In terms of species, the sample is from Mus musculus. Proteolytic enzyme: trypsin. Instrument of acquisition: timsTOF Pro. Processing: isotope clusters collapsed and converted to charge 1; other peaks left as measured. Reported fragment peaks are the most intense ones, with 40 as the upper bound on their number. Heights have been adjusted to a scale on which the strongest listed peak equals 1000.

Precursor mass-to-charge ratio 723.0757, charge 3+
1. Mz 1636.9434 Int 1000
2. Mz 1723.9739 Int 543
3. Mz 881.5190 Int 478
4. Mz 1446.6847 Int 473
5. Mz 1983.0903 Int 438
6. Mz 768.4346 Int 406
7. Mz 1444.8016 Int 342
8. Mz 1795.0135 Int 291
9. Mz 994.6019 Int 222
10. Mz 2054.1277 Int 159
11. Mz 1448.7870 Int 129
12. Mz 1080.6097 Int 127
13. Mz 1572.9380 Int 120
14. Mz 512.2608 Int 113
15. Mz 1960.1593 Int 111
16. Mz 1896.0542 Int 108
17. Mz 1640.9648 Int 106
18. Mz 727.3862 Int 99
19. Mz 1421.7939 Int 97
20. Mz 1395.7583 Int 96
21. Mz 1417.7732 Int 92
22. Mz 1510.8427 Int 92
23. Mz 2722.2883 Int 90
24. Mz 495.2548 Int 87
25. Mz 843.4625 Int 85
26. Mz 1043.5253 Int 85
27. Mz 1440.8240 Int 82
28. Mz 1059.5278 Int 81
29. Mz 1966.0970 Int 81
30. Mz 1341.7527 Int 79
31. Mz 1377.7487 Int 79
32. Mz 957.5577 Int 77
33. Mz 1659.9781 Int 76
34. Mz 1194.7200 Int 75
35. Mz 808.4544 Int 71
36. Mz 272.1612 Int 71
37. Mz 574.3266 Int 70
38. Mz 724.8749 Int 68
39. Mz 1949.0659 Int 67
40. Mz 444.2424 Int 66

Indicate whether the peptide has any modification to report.
Yes. Present: oxidation on M10.

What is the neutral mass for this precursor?
It is 2166.205 Da, since (m/z − 1.00728) × 3 gives that value.

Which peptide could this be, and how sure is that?
LASTASPVVM[Oxidation]SLLLNLGSHIK (99%)

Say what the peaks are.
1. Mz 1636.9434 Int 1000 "y15"
2. Mz 1723.9739 Int 543 "y16"
3. Mz 881.5190 Int 478 "y8"
4. Mz 1446.6847 Int 473 "?"
5. Mz 1983.0903 Int 438 "y19"
6. Mz 768.4346 Int 406 "y7"
7. Mz 1444.8016 Int 342 "?"
8. Mz 1795.0135 Int 291 "y17"
9. Mz 994.6019 Int 222 "y9"
10. Mz 2054.1277 Int 159 "y20"
11. Mz 1448.7870 Int 129 "?"
12. Mz 1080.6097 Int 127 "?"
13. Mz 1572.9380 Int 120 "y15-CH4SO"
14. Mz 512.2608 Int 113 "?"
15. Mz 1960.1593 Int 111 "?"
16. Mz 1896.0542 Int 108 "y18"
17. Mz 1640.9648 Int 106 "?"
18. Mz 727.3862 Int 99 "?"
19. Mz 1421.7939 Int 97 "?"
20. Mz 1395.7583 Int 96 "?"
21. Mz 1417.7732 Int 92 "?"
22. Mz 1510.8427 Int 92 "?"
23. Mz 2722.2883 Int 90 "?"
24. Mz 495.2548 Int 87 "?"
25. Mz 843.4625 Int 85 "?"
26. Mz 1043.5253 Int 85 "?"
27. Mz 1440.8240 Int 82 "y13"
28. Mz 1059.5278 Int 81 "?"
29. Mz 1966.0970 Int 81 "?"
30. Mz 1341.7527 Int 79 "y12"
31. Mz 1377.7487 Int 79 "?"
32. Mz 957.5577 Int 77 "?"
33. Mz 1659.9781 Int 76 "y16-CH4SO"
34. Mz 1194.7200 Int 75 "y11"
35. Mz 808.4544 Int 71 "b9-H2O"
36. Mz 272.1612 Int 71 "b3"
37. Mz 574.3266 Int 70 "?"
38. Mz 724.8749 Int 68 "?"
39. Mz 1949.0659 Int 67 "?"
40. Mz 444.2424 Int 66 "b5"

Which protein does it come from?
HEAT repeat-containing protein 1 (Heatr1, G3X9B1), residues 912 to 932.

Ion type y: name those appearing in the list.
y7, y8, y9, y11, y12, y13, y15, y16, y17, y18, y19 and y20.

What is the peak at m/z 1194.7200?
What appears at m/z 1194.7200 is y11, namely the last 11 residues (SLLLNLGSHIK), charge 1+.

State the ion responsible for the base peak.
m/z 1636.9434 is assigned as y15, that is, the last 15 residues (PVVMSLLLNLGSHIK), charge 1+.